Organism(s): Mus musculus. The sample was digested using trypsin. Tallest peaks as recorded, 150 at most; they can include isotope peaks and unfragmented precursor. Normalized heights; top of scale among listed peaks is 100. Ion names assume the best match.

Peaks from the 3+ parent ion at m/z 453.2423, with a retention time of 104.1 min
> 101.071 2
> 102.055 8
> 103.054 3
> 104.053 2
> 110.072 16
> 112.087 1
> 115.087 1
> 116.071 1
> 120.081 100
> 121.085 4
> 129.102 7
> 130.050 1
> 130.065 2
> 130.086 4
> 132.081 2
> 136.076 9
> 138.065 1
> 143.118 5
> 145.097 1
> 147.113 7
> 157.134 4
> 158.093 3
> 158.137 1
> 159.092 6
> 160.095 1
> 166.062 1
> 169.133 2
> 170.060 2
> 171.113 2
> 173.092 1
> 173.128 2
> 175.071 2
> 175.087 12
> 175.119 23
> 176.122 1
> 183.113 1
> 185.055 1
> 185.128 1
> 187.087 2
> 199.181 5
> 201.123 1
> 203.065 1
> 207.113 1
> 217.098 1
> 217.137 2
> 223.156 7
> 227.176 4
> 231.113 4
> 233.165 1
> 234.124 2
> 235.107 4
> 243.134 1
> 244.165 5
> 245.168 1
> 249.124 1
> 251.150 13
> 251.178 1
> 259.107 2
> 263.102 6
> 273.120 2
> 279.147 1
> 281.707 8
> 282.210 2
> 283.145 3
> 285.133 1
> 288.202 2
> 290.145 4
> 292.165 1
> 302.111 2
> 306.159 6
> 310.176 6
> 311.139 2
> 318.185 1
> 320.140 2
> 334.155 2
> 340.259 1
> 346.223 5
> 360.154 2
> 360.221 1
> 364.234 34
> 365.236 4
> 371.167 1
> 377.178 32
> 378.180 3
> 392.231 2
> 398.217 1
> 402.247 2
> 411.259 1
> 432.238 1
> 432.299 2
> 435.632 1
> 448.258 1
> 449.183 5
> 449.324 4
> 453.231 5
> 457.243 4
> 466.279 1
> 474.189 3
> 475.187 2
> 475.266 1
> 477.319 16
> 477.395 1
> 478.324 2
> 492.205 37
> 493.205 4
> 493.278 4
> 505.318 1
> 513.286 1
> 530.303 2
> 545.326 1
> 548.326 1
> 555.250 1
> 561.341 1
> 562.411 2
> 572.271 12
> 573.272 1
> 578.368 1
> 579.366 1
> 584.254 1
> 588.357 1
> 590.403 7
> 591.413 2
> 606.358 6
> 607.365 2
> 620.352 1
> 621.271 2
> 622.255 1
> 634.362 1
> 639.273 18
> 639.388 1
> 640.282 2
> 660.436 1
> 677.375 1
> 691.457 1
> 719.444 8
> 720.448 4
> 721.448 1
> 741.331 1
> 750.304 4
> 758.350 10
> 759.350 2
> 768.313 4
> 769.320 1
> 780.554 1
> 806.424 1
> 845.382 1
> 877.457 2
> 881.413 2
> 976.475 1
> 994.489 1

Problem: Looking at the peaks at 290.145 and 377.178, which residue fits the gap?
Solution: The separation is 87.033, consistent with serine (S) at residue mass 87.032.

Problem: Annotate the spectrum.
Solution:
* 175.119 = y1
* 290.145 = y2
* 377.178 = y3
* 492.205 = y4
* 639.273 = y5
* 320.140 = y5++
* 768.313 = y6
* 994.489 = y8
* 227.176 = b2
* 364.234 = b3
* 477.319 = b4
* 590.403 = b5
* 719.444 = b6
* 158.093 = y1-NH3
* 273.120 = y2-NH3
* 360.154 = y3-NH3
* 474.189 = y4-H2O
* 311.139 = y5-H2O++
* 750.304 = y6-H2O
* 976.475 = y8-H2O
* 346.223 = b3-H2O
* 199.181 = a2
* 449.324 = a4
* 562.411 = a5
* 175.071 = int DS-CO
* 185.055 = int DS-H2O
* 203.065 = int DS
* 223.156 = int LH-CO
* 235.107 = int FD-CO
* 243.134 = int LE
* 251.150 = int LH
* 263.102 = int FD
* 493.278 = int HILE
* 102.055 = imm E
* 110.072 = imm H
* 112.087 = imm R-NH3
* 120.081 = imm F
* 121.085 = imm F M+1
* 176.122 = y1 M+1
* 365.236 = b3 M+1
* 378.180 = y3 M+1
* 478.324 = b4 M+1
* 493.205 = y4 M+1
* 640.282 = y5 M+1
* 720.448 = b6 M+1
* 721.448 = b6 M+2
* 769.320 = y6 M+1

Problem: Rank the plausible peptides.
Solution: {"LLHILEFDSDR": "99%"}

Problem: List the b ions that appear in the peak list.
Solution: b2, b3, b4, b5 and b6.

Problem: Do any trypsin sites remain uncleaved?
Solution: No site was missed.